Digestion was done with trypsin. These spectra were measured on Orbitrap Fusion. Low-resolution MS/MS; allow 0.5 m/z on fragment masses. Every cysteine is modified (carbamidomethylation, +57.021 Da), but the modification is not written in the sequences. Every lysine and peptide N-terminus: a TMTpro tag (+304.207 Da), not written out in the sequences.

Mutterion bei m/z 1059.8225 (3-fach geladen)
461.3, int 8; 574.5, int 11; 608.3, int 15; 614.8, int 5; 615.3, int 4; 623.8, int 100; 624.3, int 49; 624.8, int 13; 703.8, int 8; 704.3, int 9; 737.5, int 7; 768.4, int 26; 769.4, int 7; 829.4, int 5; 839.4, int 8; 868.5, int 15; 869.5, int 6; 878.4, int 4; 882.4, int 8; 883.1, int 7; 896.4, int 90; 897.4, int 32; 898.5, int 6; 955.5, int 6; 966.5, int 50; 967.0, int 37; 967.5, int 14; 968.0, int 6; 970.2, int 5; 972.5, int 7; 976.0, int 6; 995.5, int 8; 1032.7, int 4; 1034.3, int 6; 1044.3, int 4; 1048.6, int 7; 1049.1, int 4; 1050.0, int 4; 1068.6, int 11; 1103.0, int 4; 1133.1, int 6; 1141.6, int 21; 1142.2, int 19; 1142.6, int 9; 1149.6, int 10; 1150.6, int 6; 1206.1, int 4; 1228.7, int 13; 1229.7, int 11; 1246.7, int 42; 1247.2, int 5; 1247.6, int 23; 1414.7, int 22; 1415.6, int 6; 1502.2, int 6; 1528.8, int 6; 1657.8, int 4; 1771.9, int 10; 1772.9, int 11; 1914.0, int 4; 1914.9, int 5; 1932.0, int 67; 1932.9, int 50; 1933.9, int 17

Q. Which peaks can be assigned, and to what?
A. 461.3 y(4); 608.3 y(5) +F; 768.4 y(6) +C; 839.4 y(7) +A; 896.4 y(8) +G; 995.5 y(9) +V; 1149.6 y(11) +PG; 1246.7 y(12) +P; 623.8 y(12) 2+; 704.3 y(13) 2+ +C; 882.4 y(16) 2+ +NEN; 574.5 b(3) +GLV; 737.5 b(4) +Y; 868.5 b(5) +M; 955.5 b(6) +S; 1068.6 b(7) +I; 1228.7 b(8) +C; 1414.7 b(10) +GE; 1528.8 b(11) +N; 1657.8 b(12) +E; 1771.9 b(13) +N; 1932.0 b(14) +C; 966.5 b(14) 2+; 1141.6 b(18) 2+; 1502.2 b(25) 2+; 878.4 y(8)-H2O; 1103.0 y(20)-H2O 2+; 769.4 y(6) iso1; 869.5 b(5) iso1; 897.4 y(8) iso1; 1150.6 y(11) iso1; 1229.7 b(8) iso1; 1415.6 b(10) iso1; 1772.9 b(13) iso1; 1932.9 b(14) iso1

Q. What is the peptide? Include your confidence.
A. GLVYMSICGENENCPPGVGACFGQTR
Est. probability: 99%